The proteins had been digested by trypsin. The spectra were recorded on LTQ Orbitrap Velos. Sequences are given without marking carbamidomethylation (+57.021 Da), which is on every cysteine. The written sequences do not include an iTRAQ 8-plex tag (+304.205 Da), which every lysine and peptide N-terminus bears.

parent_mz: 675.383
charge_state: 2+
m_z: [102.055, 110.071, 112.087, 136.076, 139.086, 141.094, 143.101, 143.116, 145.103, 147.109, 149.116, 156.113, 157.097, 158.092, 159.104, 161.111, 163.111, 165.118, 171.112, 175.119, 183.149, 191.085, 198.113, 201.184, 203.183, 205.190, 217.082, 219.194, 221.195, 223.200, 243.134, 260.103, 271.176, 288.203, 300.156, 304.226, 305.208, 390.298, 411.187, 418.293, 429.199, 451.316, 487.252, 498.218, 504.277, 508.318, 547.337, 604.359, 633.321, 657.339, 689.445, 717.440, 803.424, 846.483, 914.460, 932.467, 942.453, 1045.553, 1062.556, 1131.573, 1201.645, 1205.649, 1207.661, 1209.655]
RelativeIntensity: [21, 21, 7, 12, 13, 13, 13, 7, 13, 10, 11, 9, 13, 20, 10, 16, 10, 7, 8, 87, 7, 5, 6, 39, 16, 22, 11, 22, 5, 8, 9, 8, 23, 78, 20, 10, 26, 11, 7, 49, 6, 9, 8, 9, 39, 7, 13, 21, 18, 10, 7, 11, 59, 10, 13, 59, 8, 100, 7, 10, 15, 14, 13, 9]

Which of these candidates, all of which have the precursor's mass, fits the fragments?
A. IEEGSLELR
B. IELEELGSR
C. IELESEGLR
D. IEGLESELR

Which one? D, IEGLESELR. Matched b and y ion counts: 7 for A, 5 for B, 7 for C and 12 for D.

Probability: 0.99
Annotation:
y1: 175.12
y2: 288.20
y7: 803.42
y8: 932.47
b1: 418.29
y4: 504.28
y2-NH3: 271.18
b3: 604.36
immonium E: 102.06
int EGL: 300.16
y1-NH3: 158.09
y5: 633.32
b2: 547.34
y8-H2O: 914.46
int ES: 217.08
a1: 390.30
b4: 717.44
b5: 846.48
int LE: 243.13
y4-NH3: 487.25
int GL: 171.11
int GL-CO: 143.12
b7: 1062.56
immonium R-NH3: 112.09
a4: 689.45
int EGLE: 429.20